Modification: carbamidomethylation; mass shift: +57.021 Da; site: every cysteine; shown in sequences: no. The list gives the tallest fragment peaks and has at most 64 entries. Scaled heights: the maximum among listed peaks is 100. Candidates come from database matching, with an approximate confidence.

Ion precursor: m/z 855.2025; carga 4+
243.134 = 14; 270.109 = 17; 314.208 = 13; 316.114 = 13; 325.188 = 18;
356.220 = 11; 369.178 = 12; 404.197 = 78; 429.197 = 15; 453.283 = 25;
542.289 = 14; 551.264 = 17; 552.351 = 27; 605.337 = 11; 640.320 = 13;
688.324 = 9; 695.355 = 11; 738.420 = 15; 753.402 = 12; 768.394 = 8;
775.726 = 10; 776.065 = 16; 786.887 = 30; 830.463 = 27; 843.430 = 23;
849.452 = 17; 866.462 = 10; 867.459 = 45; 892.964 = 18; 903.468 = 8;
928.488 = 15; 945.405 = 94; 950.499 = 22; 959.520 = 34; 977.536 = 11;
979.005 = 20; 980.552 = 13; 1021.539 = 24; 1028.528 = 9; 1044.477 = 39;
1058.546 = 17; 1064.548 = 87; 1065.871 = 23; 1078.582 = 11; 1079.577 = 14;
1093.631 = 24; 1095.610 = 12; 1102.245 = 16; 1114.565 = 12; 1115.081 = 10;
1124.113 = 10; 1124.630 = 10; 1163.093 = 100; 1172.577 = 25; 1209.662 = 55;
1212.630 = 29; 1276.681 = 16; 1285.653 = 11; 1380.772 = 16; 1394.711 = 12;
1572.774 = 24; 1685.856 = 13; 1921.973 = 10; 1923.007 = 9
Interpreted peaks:
y3 404.197
y4 551.264
y5 688.324
y7 945.405
y8 1044.477
y9 1172.577
y10 1285.653
y13 1572.774
y13++ 786.887
y14 1685.856
y14++ 843.430
y15++ 892.964
y16++ 928.488
y17++ 979.005
y18++ 1028.528
y20++ 1114.565
y21++ 1163.093
y21+++ 775.726
y22++ 1212.630
y23++ 1276.681
y26+++ 959.520
y28+++ 1021.539
y29+++ 1064.548
y30+++ 1102.245
b3 356.220
b5 542.289
b8 866.462
b10 1093.631
b9-NH3 977.536
internal IE 243.134
internal PGN[+0.9840] 270.109
internal EGE 316.114
internal PNL 325.188
internal VPGN[+0.9840] 369.178
internal IEGE 429.197
internal PNLK 453.283
internal PNLKV 552.351
y21+++ 13C 776.065
Candidates:
1. IIEGEPNLKVPGN[+0.9840]VTAVLGETLKVPCHFPCK [0.99]
PTMs: deamidation on N13
Elemental formula: C153H249N39O45S2
Monoisotopic mass: 3416.7836 Da
Mass error: -0.8 ppm
Explained intensity: 70%
Cleavages seen: 21 of 30
From protein: Polymeric immunoglobulin receptor (PIGR, P01833)
Residues: 457-487
Protein's organism: Homo sapiens
Observed mass: 3416.781 Da
Order not shown by the fragments: G4-E5, P6-L8, G12-N13, G19-T21, P25-C26, P29-K31

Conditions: The biological source of the sample is Homo sapiens. Conditions of this sample: material: lung tissue; clinical group: lung adenocarcinoma tumor; method: nanoLC-MS/MS, Q Exactive Plus, data-dependent, label-free. Proteins were proteolysed with trypsin. Precursor fragmentation: HCD.